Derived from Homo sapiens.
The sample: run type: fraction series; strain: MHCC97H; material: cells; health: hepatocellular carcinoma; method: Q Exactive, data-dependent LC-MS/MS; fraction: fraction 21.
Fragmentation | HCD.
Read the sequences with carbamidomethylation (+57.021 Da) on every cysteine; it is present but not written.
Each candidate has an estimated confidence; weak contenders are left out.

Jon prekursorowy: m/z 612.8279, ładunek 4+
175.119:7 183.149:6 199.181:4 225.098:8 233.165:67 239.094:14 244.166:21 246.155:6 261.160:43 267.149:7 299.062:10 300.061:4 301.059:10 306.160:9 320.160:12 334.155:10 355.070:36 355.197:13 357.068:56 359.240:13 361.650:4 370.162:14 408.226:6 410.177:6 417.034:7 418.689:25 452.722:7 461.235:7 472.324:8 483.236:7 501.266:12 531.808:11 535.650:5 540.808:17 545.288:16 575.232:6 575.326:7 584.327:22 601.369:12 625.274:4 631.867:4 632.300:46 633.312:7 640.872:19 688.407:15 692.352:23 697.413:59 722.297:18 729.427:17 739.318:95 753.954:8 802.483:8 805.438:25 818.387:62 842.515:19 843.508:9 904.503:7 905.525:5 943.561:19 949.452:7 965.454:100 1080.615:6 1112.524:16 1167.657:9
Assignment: [Acetyl]-M[Oxidation]QMPQGNPLLLSHTLQELLAR
Estimated probability: 60%
Runners-up: [Acetyl]-MQM[Oxidation]PQGNPLLLSHTLQELLAR 25%
These differ only in where the modification sits.
Peaks accounted for for the leading candidate:
y12^2+: 697.413
y10^2+: 584.327
y8: 943.561
y11^2+: 640.872
y7: 842.515
y6: 729.427
y9^2+: 540.808
y12-H2O^2+: 688.407
y3: 359.240
y5: 601.369
y9-H2O^2+: 531.808
y10: 1167.657
y4: 472.324
y14^2+: 802.483
y13^2+: 753.954
y10-H2O^2+: 575.326
y1: 175.119
y9: 1080.615
y2: 246.155
y11-H2O^2+: 631.867